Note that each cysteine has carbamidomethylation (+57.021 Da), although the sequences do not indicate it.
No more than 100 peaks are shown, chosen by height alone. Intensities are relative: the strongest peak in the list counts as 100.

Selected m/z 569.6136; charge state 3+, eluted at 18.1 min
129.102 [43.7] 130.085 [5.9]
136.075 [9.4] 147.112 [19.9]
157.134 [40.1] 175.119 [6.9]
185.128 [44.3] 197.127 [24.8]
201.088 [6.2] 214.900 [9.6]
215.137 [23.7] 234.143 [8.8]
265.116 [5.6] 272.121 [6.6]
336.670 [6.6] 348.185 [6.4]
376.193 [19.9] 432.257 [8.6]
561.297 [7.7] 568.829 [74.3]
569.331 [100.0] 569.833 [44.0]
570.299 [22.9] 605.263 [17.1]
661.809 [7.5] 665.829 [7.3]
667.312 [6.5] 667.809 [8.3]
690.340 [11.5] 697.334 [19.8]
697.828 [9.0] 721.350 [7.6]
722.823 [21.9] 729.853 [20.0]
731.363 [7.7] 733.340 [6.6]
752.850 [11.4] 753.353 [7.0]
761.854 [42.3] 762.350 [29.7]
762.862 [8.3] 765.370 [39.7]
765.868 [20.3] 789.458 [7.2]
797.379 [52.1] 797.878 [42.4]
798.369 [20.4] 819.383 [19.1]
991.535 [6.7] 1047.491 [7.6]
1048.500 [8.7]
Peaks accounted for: y(1) +K at 147.11, y(3) +ER at 432.26, y(4) +E at 561.30, y(5) +E at 690.34, y(6) +E at 819.38, y(8) +EV at 1047.49, y(10) 2+ +M[Oxidation]K at 661.81, y(11) 2+ +A at 697.33, y(12) 2+ +E at 761.85, y(13) 2+ +A at 797.38, b(2) +IA at 185.13, y(1)-H2O at 129.10, y(1)-NH3 at 130.09, y(5)-H2O 2+ at 336.67, y(12)-CH4SO 2+ at 729.85, y(12)-H2O 2+ at 752.85, y(13)-CH4SO 2+ at 765.37, a(2) at 157.13, int AE at 201.09, int AEA at 272.12, y(12)-H2O 2+ M+1 at 753.35, y(12) 2+ M+1 at 762.35, y(13)-CH4SO 2+ M+1 at 765.87, y(13) 2+ M+1 at 797.88, y(8) M+1 at 1048.50
Best candidate: IAEAM[Oxidation]KEVEEEERK
Confidence in the match: 99%
PTMs: oxidation on M5
Monoisotopic mass: 1705.8193 Da
Error: -0.2 ppm
Bond coverage: 10 of 13
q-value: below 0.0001
Observed mass: 1705.819 Da
Residues whose order the peaks leave open: M5-K6, E7-V8, E12-R13

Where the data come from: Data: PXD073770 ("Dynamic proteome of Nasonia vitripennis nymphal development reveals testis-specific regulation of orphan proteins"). The material is from Nasonia vitripennis. Cleavage enzyme: trypsin. Source instrument: Q Exactive HF.